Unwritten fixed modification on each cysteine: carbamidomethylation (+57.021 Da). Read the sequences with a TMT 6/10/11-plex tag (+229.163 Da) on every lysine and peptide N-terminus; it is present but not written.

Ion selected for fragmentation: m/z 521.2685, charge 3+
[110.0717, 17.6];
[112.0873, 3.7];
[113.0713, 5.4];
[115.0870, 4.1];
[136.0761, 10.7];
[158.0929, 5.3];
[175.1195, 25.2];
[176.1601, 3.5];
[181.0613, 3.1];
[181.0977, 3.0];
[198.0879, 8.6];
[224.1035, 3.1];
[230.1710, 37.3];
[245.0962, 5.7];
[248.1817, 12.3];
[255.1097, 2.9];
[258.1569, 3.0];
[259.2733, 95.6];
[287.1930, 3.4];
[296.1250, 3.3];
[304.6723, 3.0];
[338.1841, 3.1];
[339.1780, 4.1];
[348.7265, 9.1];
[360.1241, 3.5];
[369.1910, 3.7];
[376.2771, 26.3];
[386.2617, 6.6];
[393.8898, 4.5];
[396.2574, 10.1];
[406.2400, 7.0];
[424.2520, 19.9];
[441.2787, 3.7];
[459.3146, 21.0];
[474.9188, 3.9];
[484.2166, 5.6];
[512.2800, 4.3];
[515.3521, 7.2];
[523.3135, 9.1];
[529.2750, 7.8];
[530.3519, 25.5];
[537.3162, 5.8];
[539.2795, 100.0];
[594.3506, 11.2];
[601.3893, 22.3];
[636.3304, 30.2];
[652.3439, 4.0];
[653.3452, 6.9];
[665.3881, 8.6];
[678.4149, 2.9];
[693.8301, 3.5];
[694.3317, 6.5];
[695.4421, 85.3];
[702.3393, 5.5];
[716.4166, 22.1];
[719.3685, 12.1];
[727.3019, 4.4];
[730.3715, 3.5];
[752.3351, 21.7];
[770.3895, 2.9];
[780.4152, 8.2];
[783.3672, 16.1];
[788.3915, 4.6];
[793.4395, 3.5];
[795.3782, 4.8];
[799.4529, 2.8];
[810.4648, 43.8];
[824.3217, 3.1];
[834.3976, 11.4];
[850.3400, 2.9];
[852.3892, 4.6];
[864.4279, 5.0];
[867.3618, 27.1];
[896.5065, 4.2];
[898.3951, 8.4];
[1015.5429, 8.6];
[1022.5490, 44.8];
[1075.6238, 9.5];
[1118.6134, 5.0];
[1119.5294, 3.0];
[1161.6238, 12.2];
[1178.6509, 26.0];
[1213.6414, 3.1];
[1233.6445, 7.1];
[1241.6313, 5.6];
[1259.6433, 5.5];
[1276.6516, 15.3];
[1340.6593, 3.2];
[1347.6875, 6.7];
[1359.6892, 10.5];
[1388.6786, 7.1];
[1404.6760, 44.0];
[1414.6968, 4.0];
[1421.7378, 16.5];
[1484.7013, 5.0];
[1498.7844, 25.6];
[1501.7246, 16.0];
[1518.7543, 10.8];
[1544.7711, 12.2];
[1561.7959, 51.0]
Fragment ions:
y1 +K 376.2771
y2 +M[Oxidation] 523.3135
y3 +A 594.3506
y4 +A 665.3881
b1 +G 287.1930
b2 +H 424.2520
b3 +D 539.2795
b4 +P 636.3304
b5 +M[Oxidation] 783.3672
y2-CH4SO 459.3146
y3-CH4SO 530.3519
y4-CH4SO 601.3893
b2-H2O 406.2400
b5-CH4SO 719.3685
a2 396.2574
p 1561.7959
H immonium 110.0717
cleaved tag 230.1710
Putative peptide: GHDPM[Oxidation]NAAM[Oxidation]K (firm, 99%)
PTMs: oxidation on M5 and oxidation on M9
Elemental formula: C59[13C]8H110N16[15N]2O20S2
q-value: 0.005
Protein: Probable 3-hydroxyacyl-CoA dehydrogenase (fadN, O32178)
Residues: 632-641
Precursor neutral mass: 1560.784 Da

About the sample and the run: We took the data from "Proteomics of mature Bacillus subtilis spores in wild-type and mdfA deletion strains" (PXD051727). The origin of the sample is Bacillus subtilis PY79. The digest was prepared with trypsin. Acquisition was done on Orbitrap Fusion.